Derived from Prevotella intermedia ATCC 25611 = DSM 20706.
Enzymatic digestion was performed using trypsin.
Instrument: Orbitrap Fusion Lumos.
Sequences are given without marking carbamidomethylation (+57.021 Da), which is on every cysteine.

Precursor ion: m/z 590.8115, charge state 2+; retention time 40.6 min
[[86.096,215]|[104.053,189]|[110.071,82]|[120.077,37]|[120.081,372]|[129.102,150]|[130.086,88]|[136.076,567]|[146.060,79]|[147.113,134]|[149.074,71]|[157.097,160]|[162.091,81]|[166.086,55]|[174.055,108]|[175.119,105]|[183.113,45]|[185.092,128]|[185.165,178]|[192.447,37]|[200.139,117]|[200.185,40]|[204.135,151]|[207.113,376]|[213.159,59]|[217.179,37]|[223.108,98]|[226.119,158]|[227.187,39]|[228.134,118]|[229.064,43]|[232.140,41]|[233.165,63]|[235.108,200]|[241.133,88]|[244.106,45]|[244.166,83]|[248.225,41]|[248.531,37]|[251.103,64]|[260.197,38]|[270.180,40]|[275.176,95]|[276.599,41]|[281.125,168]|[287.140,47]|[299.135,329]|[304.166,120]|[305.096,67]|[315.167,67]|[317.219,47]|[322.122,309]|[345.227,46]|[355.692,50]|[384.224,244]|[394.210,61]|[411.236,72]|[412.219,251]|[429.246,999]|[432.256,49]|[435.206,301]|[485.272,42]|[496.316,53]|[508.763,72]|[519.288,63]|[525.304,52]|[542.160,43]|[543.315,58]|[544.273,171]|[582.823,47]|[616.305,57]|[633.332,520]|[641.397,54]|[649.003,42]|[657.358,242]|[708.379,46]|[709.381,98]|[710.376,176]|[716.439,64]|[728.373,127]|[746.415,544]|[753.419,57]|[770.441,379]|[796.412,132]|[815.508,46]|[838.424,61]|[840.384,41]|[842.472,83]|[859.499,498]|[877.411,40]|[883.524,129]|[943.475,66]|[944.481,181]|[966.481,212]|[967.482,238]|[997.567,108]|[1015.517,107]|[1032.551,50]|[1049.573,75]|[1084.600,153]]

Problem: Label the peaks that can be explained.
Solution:
y1	175.12
y2	232.14
y3	345.23
y4	432.26
y5	519.29
y6	633.33
y7	746.42
y8	859.50
y9	1049.57
b2	322.12
b3	435.21
y6-NH3	616.31
y8-NH3	842.47
y9-NH3	1032.55
internal INS	315.17
L/I immonium	86.10
M immonium	104.05

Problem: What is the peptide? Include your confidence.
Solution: MW[+3.9949]LINSSIGR
Conf.: 90%

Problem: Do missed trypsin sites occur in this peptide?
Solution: None.

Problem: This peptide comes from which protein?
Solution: Succinate dehydrogenase cytochrome b subunit (CLI71_01735, A0A0H5AYU7), residues 1 to 10 (shared; other genes: 4).